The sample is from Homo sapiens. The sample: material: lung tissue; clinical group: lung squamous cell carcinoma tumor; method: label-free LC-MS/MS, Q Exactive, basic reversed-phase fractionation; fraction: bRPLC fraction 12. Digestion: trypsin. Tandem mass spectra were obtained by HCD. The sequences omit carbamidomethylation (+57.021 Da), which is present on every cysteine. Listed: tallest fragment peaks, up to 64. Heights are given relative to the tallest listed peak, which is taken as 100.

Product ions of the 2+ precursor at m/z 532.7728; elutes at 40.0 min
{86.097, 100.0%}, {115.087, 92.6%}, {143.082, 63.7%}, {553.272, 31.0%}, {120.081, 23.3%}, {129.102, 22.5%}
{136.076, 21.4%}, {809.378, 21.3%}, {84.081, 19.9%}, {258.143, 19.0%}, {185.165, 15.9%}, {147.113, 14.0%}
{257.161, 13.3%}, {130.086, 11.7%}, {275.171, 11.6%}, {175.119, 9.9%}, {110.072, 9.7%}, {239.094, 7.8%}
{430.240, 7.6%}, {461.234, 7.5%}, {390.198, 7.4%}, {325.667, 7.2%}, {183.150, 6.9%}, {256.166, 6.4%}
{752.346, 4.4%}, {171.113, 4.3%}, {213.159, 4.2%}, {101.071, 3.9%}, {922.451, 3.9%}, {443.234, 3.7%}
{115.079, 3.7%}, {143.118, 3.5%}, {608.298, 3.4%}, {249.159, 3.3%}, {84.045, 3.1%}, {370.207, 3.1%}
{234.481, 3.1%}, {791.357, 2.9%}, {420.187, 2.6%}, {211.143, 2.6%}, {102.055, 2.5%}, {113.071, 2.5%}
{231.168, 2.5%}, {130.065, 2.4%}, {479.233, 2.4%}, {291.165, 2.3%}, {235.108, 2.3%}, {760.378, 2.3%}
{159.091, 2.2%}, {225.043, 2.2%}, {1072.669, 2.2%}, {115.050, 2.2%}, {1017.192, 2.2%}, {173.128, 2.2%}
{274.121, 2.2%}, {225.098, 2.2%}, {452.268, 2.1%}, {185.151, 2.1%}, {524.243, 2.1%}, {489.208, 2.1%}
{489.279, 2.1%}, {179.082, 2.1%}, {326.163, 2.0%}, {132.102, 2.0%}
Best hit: [+43.0058]-VLGGSFADQK
Estimated confidence: high, 99%
Formula: C46H73N13O16
Calculated monoisotopic mass: 1063.5298 Da
Precursor mass error: +1.1 ppm
Explained intensity: 71%
Residues the ladder does not order: none
What each peak is:
imm L/I 86.097
a1 115.087
b1 143.082
imm F 120.081
y1-H2O 129.102
y8 809.378
imm K-NH3 84.081
y2-NH3 258.143
y1 147.113
y2-H2O 257.161
y1-NH3 130.086
y2 275.171
y4 461.234
y3 390.198
b2 256.166
y7 752.346
internal LG 171.113
imm Q 101.071
y9 922.451
internal LG-CO 143.118
y5 608.298
imm Q-NH3 84.045
b4 370.207
y8-H2O 791.357
internal SF 235.108
internal GG 115.050